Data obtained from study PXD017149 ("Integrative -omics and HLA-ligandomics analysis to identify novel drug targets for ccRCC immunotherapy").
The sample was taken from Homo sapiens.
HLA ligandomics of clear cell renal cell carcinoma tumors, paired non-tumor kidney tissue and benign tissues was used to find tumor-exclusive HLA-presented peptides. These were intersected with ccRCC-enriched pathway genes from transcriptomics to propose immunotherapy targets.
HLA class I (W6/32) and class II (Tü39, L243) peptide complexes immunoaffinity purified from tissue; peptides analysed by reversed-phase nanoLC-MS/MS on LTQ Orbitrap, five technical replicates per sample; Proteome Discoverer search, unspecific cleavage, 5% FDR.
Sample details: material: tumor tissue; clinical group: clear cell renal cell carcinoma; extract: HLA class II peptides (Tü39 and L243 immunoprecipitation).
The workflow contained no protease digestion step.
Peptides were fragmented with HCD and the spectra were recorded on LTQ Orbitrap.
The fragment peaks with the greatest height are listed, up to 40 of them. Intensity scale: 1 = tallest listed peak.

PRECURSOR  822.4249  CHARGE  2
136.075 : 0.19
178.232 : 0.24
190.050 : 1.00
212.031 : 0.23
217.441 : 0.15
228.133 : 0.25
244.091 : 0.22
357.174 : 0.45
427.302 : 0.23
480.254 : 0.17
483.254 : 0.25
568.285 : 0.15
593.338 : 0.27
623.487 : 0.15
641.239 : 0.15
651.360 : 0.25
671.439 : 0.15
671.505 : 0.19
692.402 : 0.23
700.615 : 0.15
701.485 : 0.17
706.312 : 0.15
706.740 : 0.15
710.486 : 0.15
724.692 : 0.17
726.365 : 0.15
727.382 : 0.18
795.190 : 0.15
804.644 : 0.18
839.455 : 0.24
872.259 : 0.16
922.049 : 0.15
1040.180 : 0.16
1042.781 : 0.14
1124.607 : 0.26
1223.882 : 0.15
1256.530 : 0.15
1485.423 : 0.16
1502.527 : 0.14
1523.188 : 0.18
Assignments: y4 = 483.254 | y7 = 726.365 | y8 = 839.455 | y10 = 1124.607 | b2 = 228.133 | b3 = 357.174 | b5 = 706.312 | immonium Y = 136.075
Top hit: INEYWVLTAAHVVE, 0.99
Mods: none
Chemical formula: C77H114N18O22
Monoisotopic mass: 1642.8355 Da
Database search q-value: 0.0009
Protein: Complement C1s subcomponent (C1S, P09871)
Species: Homo sapiens
Precursor neutral mass: 1642.835 Da
Order taken from the database: I1-N2, T8-A10, H11-E14